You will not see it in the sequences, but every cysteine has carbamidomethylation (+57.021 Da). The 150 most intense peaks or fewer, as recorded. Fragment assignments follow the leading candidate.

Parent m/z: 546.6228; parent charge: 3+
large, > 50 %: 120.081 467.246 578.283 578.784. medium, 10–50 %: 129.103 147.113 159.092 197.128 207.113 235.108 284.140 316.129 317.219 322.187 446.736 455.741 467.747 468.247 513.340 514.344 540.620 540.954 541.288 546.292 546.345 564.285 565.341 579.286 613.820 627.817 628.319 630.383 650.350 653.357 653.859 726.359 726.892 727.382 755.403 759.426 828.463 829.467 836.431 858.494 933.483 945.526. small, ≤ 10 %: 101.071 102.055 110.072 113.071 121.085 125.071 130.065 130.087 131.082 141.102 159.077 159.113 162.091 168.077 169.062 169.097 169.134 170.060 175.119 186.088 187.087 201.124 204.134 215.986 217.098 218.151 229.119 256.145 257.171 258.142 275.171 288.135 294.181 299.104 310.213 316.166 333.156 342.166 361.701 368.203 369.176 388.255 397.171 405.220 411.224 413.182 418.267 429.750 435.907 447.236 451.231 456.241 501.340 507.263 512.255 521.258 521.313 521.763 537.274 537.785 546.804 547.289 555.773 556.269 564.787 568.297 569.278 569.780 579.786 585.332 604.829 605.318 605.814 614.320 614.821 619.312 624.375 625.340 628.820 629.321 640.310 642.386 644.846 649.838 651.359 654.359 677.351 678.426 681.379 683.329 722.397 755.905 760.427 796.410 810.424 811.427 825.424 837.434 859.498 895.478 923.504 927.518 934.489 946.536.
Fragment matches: 101.071 a1, 102.055 imm(E), 120.081 imm(F), 121.085 imm(F) M+1, 168.077 b2-H2O, 169.062 b2-NH3, 175.119 y1, 186.088 b2, 316.129 b3-NH3, 322.187 y2, 333.156 b3, 342.166 b6-NH3²⁺, 368.203 internal PNR, 413.182 b4-NH3, 435.907 y10³⁺, 451.231 y3, 540.620 prec-H2O³⁺, 540.954 prec-H2O³⁺ M+1, 541.288 prec-H2O³⁺ M+2, 604.829 y9²⁺, 644.846 y10-NH3²⁺, 649.838 b11-H2O²⁺, 653.357 y10²⁺, 653.859 y10²⁺ M+1, 654.359 y10²⁺ M+2, 683.329 b6-NH3, 726.359 y5, 726.892 y11²⁺, 755.403 y12²⁺, 755.905 y12²⁺ M+1, 796.410 b7-NH3, 825.424 y6, 895.478 b8-NH3
Assignment: QGFPNRIVFQEFR
Est. probability: 99%
Modifications: none
Elemental formula: C76H112N22O19
Calculated monoisotopic mass: 1636.8474 Da
Mass error: -0.5 ppm
Share of listed intensity explained: 25%
Measured neutral mass: 1636.847 Da
Residues the ladder does not order: N5-I7, F9-Q10
Probable co-eluting peptide: FSVEEIIQK, 2+, precursor 546.80. Ions: 147.113 y1, 235.108 b2, 275.171 y2, 388.255 y3, 501.340 y4, 630.383 y5, 759.426 y6, 858.494 y7, 945.526 y8

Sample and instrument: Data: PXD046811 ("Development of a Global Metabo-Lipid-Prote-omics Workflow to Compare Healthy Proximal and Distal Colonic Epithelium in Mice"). Species: Mus musculus. Proximal and distal colonic epithelium of healthy wild-type mice were compared using a combined metabolomics, lipidomics and proteomics workflow. Each colon region was sampled from four mice in three biopsies each. The proteomics data are label-free. The sample: genotype: wild type; health: healthy. enzyme=trypsin. Peptides were fragmented with HCD and the spectra were recorded on Q Exactive HF-X.